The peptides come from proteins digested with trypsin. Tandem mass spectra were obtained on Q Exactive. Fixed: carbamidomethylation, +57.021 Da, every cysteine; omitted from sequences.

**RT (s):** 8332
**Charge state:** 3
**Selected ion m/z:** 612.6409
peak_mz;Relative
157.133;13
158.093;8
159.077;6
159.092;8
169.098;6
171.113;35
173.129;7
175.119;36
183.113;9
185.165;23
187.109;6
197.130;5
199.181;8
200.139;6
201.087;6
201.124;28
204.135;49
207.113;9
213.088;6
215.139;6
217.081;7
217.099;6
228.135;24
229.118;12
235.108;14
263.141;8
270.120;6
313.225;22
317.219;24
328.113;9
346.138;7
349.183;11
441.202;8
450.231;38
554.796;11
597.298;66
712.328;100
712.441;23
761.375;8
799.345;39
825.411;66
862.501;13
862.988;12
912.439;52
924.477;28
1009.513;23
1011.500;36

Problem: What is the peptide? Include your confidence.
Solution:
1. VKEDPDDIVIDFTSSR, 99%

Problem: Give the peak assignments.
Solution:
y1-NH3 158.093
y1 175.119
internal-DI-CO 201.124
internal-DP 213.088
internal-DI 229.118
internal-DPD 328.113
y3 349.183
internal-PDDI 441.202
y4 450.231
y5 597.298
y6 712.328
b7 799.345
y7 825.411
b8 912.439
y8 924.477
b9 1011.500

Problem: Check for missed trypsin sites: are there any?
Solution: 1 in total, after K2.

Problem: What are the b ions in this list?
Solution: b7, b8 and b9.

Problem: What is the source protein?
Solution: Sulfate transporter (THAPSDRAFT_263781, B8LBV2, Thalassiosira pseudonana), residues 444 to 459.